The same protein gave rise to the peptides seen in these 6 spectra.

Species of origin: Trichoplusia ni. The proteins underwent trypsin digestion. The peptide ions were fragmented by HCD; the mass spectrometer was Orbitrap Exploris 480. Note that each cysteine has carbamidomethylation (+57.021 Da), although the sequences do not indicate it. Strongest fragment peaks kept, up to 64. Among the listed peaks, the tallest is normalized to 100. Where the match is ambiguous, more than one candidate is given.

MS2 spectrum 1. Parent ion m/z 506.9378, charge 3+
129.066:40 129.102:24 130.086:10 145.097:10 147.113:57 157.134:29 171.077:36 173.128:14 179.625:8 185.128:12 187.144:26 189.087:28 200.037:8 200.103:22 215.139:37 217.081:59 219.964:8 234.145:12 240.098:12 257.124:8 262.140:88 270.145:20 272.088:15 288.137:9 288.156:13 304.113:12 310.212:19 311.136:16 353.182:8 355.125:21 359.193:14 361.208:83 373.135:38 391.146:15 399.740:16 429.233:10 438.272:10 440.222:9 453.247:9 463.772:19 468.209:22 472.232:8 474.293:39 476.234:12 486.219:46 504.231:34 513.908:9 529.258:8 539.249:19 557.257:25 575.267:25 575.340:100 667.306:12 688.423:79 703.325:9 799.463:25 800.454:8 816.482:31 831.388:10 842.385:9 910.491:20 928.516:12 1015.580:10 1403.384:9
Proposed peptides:
1. TDSSLAQQLTIVDK | 99%
Assigned peaks: 575.340 y5, 262.140 y2, 361.208 y3, 688.423 y6, 217.081 b2, 147.113 y1, 486.219 b5-H2O, 474.293 y4, 373.135 b4-H2O, 215.139 internal LT, 504.231 b5, 816.482 y7, 157.134 internal LA-CO, 189.087 a2, 187.144 internal LT-CO, 575.267 b6, 557.257 b6-H2O, 799.463 y7-NH3, 129.102 y1-H2O, 200.103 internal AQ, 270.145 internal SSL-H2O, 463.772 y8-H2O 2+, 399.740 y7-H2O 2+, 391.146 b4, 359.193 internal SSLA, 288.156 internal SSL, 185.128 internal LA, 476.234 a5, 304.113 b3, 130.086 y1-NH3, 429.233 internal TIVD, 1015.580 y9, 831.388 b8, 703.325 b7, 257.124 internal QQ

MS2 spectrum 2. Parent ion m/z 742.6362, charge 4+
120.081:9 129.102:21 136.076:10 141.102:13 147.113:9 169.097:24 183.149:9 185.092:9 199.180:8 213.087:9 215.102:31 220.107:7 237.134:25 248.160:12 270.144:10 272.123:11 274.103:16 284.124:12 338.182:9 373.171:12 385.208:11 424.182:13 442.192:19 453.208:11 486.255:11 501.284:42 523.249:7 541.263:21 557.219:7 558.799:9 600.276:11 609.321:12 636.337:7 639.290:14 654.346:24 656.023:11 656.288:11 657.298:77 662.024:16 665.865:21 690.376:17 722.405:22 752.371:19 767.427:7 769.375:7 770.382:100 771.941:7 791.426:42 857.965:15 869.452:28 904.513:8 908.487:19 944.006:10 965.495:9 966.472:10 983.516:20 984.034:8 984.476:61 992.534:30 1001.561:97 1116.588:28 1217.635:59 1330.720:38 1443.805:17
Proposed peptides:
1. VHTDFGIVDPATGDVIITDPITGKQETK | 99%
Assigned peaks: 770.382 b7, 1001.561 y9, 657.298 b6, 984.476 b9, 1217.635 y11, 791.426 y7, 501.284 y9 2+, 1330.720 y12, 215.102 internal VD, 992.534 y19 2+, 869.452 b8, 1116.588 y10, 237.134 b2, 169.097 internal PA, 722.405 y13 2+, 541.263 internal PATGDV, 665.865 y12 2+, 129.102 y1-H2O, 442.192 internal PATGD, 752.371 b7-H2O, 908.487 y17 2+, 690.376 y6, 1443.805 y13, 274.103 internal TGD, 662.024 y19 3+, 857.965 y16 2+, 639.290 b6-H2O, 141.102 internal PA-CO, 284.124 internal DPA, 609.321 y11 2+, 248.160 y2, 373.171 internal TGDV, 385.208 internal GIVD, 272.123 internal GDV, 600.276 b5, 453.208 b4, 270.144 internal PAT, 966.472 b9-H2O, 944.006 y18 2+, 558.799 y10 2+, 185.092 internal DP-CO, 120.081 immonium F, 338.182 b3, 213.087 internal DP, 147.113 y1, 904.513 y8, 771.941 y14 2+

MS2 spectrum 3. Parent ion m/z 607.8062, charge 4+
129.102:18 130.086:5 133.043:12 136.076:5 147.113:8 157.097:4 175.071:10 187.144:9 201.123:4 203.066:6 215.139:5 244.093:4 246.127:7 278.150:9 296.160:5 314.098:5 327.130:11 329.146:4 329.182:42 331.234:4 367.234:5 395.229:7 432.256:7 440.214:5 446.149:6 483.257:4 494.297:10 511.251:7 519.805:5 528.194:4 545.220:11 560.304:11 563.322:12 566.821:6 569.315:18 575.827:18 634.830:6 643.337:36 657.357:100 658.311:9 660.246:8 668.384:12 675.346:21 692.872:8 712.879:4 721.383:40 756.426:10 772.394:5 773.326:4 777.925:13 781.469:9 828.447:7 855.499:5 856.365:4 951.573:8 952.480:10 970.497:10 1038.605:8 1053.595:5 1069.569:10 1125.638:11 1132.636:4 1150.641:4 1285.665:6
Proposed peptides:
1. DSENVDITLGVCSSGLLVHREK | 99%
Assigned peaks: 721.383 y13 2+, 643.337 y11 2+, 129.102 y1-H2O, 569.315 y4, 777.925 y14 2+, 668.384 y5, 563.322 y10 2+, 133.043 immonium C(cam), 1125.638 y10, 545.220 b5, 175.071 a2, 781.469 y6, 187.144 internal IT-CO, 692.872 y12 2+, 147.113 y1, 1038.605 y9, 951.573 y8, 660.246 b6, 432.256 y3, 828.447 y15 2+, 1285.665 y11, 203.066 b2, 446.149 b4, 634.830 y11-NH3 2+, 314.098 b3-H2O, 519.805 y9 2+, 130.086 y1-NH3, 215.139 internal IT, 329.146 internal NVD, 244.093 internal EN, 856.365 b8-H2O, 157.097 internal GV, 528.194 b5-NH3, 773.326 b7

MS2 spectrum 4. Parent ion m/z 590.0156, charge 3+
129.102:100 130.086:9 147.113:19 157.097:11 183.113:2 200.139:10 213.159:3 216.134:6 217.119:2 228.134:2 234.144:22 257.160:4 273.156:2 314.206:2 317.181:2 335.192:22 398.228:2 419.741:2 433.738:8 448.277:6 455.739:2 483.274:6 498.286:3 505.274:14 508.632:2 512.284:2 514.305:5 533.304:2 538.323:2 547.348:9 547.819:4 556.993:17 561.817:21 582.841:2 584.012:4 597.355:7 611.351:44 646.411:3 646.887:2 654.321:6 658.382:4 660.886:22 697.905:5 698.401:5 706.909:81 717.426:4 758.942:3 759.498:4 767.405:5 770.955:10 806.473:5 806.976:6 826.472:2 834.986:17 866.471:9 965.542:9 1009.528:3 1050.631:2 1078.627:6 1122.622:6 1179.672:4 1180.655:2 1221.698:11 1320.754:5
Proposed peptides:
1. VGAKPGREVDLVVITSK | 99%
Assigned peaks: 129.102 a2, 706.909 y13 2+, 611.351 b12 2+, 660.886 b13 2+, 335.192 y3, 234.144 y2, 561.817 b11 2+, 147.113 y1, 834.986 y16 2+, 556.993 y16 3+, 505.274 b10 2+, 157.097 b2, 1221.698 b12, 200.139 a3, 770.955 y14 2+, 130.086 y1-NH3, 547.348 y5, 1122.622 b11, 448.277 y4, 654.321 internal PGREVD, 216.134 y2-H2O, 806.976 y15 2+ isotope, 1320.754 b13, 806.473 y15 2+, 698.401 y13-NH3 2+, 514.305 y14 3+, 697.905 y13-H2O 2+, 257.160 internal GAK, 658.382 y12 2+, 717.426 b14 2+, 584.012 precursor-H2O 3+, 759.498 y7, 646.411 y6, 758.942 b15-H2O 2+, 213.159 internal LV, 826.472 y16-NH3 2+, 228.134 b3, 317.181 y3-H2O, 398.228 b8 2+, 314.206 internal VIT, 217.119 y2-NH3

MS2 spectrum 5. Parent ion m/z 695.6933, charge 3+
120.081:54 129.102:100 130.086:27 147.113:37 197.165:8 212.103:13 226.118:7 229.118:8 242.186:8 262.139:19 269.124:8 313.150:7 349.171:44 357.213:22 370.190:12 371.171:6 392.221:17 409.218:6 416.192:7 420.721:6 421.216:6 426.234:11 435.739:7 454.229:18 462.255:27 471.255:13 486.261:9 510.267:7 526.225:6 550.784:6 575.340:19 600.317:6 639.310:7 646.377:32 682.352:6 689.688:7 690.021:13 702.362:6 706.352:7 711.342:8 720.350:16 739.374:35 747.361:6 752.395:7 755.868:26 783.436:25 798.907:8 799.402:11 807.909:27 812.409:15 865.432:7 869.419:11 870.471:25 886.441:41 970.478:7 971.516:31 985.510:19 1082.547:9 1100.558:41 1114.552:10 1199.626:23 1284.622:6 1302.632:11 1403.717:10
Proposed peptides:
1. KLDNPNGFVETSHAIISDK | 99%
Assigned peaks: 129.102 y1-H2O, 120.081 immonium F, 349.171 y3, 886.441 b8, 1100.558 y10, 147.113 y1, 739.374 b7, 646.377 y6, 971.516 y9, 462.255 y4, 130.086 y1-NH3, 807.909 y15 2+, 755.868 b14 2+, 783.436 y7, 870.471 y8, 1199.626 y11, 357.213 b3, 985.510 b9, 575.340 y5, 262.139 y2, 454.229 b4-NH3, 392.221 y7 2+, 720.350 b13 2+, 812.409 b15 2+, 212.103 internal NP, 471.255 b4, 690.021 precursor-NH3 3+, 370.190 b7 2+, 799.402 y15-NH3 2+, 869.419 b8-NH3, 1302.632 b12, 1114.552 b10, 1403.717 y13, 1082.547 y10-H2O, 486.261 y9 2+, 242.186 b2, 711.342 b13-H2O 2+, 798.907 y15-H2O 2+, 269.124 internal PNG, 229.118 internal LD, 970.478 y18-NH3 2+, 689.688 precursor-H2O 3+, 416.192 internal PNGF, 435.739 y8 2+, 600.317 y11 2+, 702.362 y13 2+, 550.784 y10 2+, 1284.622 b12-H2O, 747.361 b14-NH3 2+, 682.352 b6, 409.218 internal SHAI

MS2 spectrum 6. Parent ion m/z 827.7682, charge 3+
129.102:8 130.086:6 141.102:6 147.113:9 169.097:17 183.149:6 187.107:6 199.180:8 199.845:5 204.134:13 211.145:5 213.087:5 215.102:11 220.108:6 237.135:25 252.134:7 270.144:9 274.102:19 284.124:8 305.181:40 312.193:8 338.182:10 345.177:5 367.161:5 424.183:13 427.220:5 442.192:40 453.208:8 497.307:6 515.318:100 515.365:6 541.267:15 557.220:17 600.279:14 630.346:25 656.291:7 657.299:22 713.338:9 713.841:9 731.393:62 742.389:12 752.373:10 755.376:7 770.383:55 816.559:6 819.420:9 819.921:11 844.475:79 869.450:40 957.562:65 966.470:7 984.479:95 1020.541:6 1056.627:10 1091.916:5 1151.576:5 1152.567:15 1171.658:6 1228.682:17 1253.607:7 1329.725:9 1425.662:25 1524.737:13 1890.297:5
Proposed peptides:
1. VHTDFGIVDPATGDVIITDPITGK | 99%
Assigned peaks: 515.318 y5, 984.479 b9, 844.475 y8, 957.562 y9, 731.393 y7, 770.383 b7, 442.192 internal PATGD, 305.181 y3, 869.450 b8, 237.135 b2, 630.346 y6, 1425.662 b14, 657.299 b6, 274.102 internal TGD, 169.097 internal PA, 1228.682 y12, 541.267 b10 2+, 1152.567 b11, 600.279 b5, 204.134 y2, 1524.737 b15, 742.389 a7, 215.102 internal VD, 338.182 b3, 752.373 b7-H2O, 1056.627 y10, 713.841 b14 2+ isotope, 1329.725 y13, 147.113 y1, 713.338 b14 2+, 270.144 internal PAT, 312.193 internal PIT, 129.102 y1-H2O, 284.124 internal DPA, 453.208 b4, 966.470 b9-H2O, 1253.607 b12, 252.134 internal PAT-H2O, 183.149 internal PI-CO, 187.107 y2-NH3, 141.102 internal PA-CO, 130.086 y1-NH3, 1171.658 y11, 497.307 y5-H2O, 427.220 internal ITDP, 211.145 internal PI, 213.087 internal DP

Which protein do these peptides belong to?
Protein 4.1 homolog isoform X1 (LOC113494423, A0A7E5VJS5).